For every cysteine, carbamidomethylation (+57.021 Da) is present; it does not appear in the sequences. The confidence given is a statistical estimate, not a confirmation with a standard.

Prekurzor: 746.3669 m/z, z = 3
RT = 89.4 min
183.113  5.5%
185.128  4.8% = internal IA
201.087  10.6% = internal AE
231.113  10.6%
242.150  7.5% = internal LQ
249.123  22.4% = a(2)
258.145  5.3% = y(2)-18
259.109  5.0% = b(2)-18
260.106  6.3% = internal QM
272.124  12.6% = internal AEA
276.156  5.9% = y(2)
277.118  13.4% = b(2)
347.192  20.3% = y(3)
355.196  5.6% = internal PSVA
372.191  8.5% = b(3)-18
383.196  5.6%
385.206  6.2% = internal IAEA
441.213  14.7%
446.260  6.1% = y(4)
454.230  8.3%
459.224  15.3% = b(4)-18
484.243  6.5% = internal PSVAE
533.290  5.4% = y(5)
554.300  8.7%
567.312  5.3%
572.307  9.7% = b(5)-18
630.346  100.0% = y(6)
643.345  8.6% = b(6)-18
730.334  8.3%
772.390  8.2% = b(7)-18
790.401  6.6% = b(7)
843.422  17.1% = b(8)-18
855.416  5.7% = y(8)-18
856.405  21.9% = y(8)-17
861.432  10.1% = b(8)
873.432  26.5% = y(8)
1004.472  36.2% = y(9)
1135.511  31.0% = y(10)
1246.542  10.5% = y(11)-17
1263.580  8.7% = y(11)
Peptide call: EFLSIAEALQMMQDPSVAEK
Confidence in the match: confident
Other possibilities: none
Calculated mass: 2236.0756 Da
Precursor error: +1.5 ppm
Explained intensity: 87%
Bonds covered: 12 of 19
Source protein: Uncharacterized protein (PBR_1007, D8DXF7)
Residues the ladder does not order: E1-F2, L3-E7, Q13-D14, E19-K20

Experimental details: Species of origin: Segatella baroniae B14. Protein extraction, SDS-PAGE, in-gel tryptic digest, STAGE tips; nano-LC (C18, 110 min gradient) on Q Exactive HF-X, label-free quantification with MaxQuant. Peptides were generated by digestion with trypsin. Fragmentation = HCD.